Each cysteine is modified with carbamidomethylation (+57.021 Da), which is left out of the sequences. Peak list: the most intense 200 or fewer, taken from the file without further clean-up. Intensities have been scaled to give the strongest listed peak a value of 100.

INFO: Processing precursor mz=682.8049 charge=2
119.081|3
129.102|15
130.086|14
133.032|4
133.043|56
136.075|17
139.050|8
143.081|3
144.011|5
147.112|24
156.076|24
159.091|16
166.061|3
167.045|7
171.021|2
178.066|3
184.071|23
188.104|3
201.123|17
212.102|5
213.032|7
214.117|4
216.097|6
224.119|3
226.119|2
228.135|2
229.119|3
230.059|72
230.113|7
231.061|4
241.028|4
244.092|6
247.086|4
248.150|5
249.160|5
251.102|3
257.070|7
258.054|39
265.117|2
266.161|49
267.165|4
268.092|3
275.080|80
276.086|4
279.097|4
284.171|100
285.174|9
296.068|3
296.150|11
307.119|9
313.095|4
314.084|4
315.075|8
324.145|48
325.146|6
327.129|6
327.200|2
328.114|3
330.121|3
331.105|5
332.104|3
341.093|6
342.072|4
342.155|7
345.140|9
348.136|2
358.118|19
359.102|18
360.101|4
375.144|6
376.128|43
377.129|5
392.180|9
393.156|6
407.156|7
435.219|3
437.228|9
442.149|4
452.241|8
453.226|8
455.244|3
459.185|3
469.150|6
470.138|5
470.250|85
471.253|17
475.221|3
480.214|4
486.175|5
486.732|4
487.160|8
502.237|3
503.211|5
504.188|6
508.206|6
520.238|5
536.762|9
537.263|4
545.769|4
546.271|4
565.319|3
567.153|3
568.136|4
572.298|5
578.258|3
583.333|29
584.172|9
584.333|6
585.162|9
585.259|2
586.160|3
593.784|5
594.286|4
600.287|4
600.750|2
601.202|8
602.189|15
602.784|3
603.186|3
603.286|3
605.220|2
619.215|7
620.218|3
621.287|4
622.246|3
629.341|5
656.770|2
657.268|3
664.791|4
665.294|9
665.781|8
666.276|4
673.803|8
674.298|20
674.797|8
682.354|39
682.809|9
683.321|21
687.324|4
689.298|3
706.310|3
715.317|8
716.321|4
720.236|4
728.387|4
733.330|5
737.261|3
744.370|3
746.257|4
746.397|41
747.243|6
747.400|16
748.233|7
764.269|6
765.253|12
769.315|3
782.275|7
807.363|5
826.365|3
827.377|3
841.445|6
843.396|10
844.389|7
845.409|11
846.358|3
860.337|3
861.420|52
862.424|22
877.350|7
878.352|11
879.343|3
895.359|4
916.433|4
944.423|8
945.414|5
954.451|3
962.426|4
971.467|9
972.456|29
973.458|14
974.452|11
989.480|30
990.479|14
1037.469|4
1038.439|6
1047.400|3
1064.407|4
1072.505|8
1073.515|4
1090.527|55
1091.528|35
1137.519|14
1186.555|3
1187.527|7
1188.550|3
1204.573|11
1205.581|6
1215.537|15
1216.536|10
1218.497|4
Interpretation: CNTQDYIWHK (0.99)
PTMs: only the fixed ones; Elemental formula: C60H85N17O18S; Theoretical neutral mass: 1363.5979 Da; Backbone bonds with an ion: 9 of 9; Species: Homo sapiens; Measured neutral mass: 1363.595 Da
Labelled peaks:
147.112	y1 +K
284.171	y2 +H
470.250	y3 +W
583.333	y4 +I
746.397	y5 +Y
861.420	y6 +D
989.480	y7 +Q
1090.527	y8 +T
545.769	y8++
1204.573	y9 +N
602.784	y9++
275.080	b2 +CN
376.128	b3 +T
504.188	b4 +Q
619.215	b5 +D
782.275	b6 +Y
895.359	b7 +I
1218.497	b9 +WH
129.102	y1-H2O
130.086	y1-NH3
266.161	y2-H2O
452.241	y3-H2O
453.226	y3-NH3
844.389	y6-NH3
971.467	y7-H2O
972.456	y7-NH3
486.732	y7-NH3++
536.762	y8-H2O++
1186.555	y9-H2O
593.784	y9-H2O++
257.070	b2-H2O
258.054	b2-NH3
358.118	b3-H2O
359.102	b3-NH3
486.175	b4-H2O
487.160	b4-NH3
601.202	b5-H2O
602.189	b5-NH3
764.269	b6-H2O
765.253	b6-NH3
877.350	b7-H2O
1064.407	b8-NH3
600.750	b9-H2O++
133.043	a1
247.086	a2
348.136	a3
673.803	precursor-H2O++
674.298	precursor-NH3++
682.809	precursor++
188.104	int. NT-CO
212.102	int. TQ-H2O
216.097	int. NT
230.113	int. TQ
244.092	int. QD
251.102	int. DY-CO
279.097	int. DY
296.150	int. WH-CO
324.145	int. WH
327.129	int. TQD-H2O
345.140	int. TQD
392.180	int. DYI
407.156	int. QDY
437.228	int. IWH
459.185	int. NTQD
508.206	int. TQDY
520.238	int. QDYI
578.258	int. DYIW
136.075	Imm-Y
159.091	Imm-W
267.165	y2-H2O iso1
276.086	b2 iso1
285.174	y2 iso1
325.146	int. WH iso1
377.129	b3 iso1
471.253	y3 iso1
537.263	y8-H2O++ iso1
546.271	y8++ iso1
584.333	y4 iso1
594.286	y9-H2O++ iso1
603.286	y9++ iso1
620.218	b5 iso1
674.797	precursor-NH3++ iso1
747.400	y5 iso1
862.424	y6 iso1
973.458	y7-NH3 iso1
990.479	y7 iso1
1091.528	y8 iso1
1205.581	y9 iso1

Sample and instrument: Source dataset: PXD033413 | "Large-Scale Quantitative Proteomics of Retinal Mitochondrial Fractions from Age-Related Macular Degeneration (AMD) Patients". Sampled organism(s): Homo sapiens. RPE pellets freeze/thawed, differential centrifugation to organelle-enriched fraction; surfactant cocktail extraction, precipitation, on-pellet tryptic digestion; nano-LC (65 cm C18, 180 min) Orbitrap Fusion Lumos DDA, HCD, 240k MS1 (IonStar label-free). Protein digestion was performed with trypsin. The instrument in this experiment was Orbitrap Fusion Lumos.